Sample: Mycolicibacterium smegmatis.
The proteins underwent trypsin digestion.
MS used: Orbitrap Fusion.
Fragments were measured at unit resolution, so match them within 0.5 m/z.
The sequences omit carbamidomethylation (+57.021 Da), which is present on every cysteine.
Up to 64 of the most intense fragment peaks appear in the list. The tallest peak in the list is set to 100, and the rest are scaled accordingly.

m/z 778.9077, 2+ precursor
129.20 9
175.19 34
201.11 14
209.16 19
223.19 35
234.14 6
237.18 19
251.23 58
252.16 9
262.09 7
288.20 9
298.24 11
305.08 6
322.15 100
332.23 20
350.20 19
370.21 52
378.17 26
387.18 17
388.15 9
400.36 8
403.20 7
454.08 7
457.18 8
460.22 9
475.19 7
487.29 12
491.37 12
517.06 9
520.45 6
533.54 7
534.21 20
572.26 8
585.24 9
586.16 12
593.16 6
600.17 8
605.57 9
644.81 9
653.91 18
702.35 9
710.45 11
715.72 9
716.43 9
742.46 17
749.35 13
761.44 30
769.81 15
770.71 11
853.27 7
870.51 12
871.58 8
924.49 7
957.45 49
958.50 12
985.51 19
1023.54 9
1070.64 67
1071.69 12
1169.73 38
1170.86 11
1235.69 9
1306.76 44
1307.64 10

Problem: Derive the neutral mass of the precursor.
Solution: 1555.801 Da, from (m/z − 1.00728) × 2.

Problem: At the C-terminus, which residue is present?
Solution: Residue: arginine (R).

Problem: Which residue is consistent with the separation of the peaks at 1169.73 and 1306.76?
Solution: Between the peaks lies a gap of 137.03, matching histidine (H), for which the residue mass is 137.06.

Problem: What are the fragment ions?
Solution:
175.19: y1 +R
322.15: y2 +F
534.21: y4 +PD
742.46: y6 +HA
870.51: y7 +Q
957.45: y8 +S
1070.64: y9 +L
1169.73: y10 +V
1306.76: y11 +H
653.91: y11++
710.45: y12++ +L
251.23: b2 +HL
487.29: b4 +HV
1023.54: b9
1235.69: b11 +PD
234.14: b2-NH3
370.21: b3-H2O
223.19: a2
924.49: a8
769.81: precursor-H2O++
871.58: y7 isotope
958.50: y8 isotope
1071.69: y9 isotope
1170.86: y10 isotope
1307.64: y11 isotope

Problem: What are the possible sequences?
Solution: HLHVLSQHAPDFR
Match confidence: confident, 99%
Other possibilities: nothing close

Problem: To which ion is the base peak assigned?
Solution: The ion observed at m/z 322.15 is y2. It represents the last 2 residues (FR), charge 1+.